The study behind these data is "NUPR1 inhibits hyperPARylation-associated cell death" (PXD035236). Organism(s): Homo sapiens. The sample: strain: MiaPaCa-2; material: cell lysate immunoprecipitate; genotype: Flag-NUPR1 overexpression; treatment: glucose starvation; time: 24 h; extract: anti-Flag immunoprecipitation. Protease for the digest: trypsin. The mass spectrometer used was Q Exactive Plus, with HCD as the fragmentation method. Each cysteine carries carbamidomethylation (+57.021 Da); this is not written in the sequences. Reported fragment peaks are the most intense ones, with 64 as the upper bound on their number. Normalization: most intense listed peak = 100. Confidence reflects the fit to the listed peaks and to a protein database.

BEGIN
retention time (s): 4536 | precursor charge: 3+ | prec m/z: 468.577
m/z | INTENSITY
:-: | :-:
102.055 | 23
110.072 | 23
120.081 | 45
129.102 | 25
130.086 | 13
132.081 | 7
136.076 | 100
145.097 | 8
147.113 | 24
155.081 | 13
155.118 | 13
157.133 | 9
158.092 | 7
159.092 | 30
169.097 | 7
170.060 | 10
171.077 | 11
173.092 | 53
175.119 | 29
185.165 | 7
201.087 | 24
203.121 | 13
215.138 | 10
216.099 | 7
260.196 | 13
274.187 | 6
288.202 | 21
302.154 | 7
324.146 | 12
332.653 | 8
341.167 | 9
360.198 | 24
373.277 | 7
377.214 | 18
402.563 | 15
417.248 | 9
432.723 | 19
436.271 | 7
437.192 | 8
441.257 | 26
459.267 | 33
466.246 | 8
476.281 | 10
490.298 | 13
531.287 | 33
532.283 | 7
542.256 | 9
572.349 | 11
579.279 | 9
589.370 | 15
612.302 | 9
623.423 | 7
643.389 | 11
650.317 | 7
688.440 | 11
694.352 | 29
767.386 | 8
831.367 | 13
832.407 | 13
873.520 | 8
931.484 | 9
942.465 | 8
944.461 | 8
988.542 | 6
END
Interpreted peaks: 147.11 = y1 +K, 260.20 = y2 +L, 373.28 = y3 +I, 623.42 = y5 +HI, 873.52 = y7 +SY, 988.54 = y8 +D, 201.09 = b2 +AE, 129.10 = y1-H2O, 130.09 = y1-NH3, 173.09 = a2, 102.06 = imm. E, 110.07 = imm. H, 136.08 = imm. Y
Possible sequences: {"AETNDSYHIILK": 0.99}
Modified residues: none
Chemical formula: C62H98N16O21
Calculated monoisotopic mass: 1402.7092 Da
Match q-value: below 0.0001
Source protein: Alpha-globin transcription factor CP2 (TFCP2, Q12800)
Protein positions: 491-502
Measured neutral mass: 1402.709 Da
Stretches of unproven order: A1-E2, T3-N4, S6-Y7, H8-I9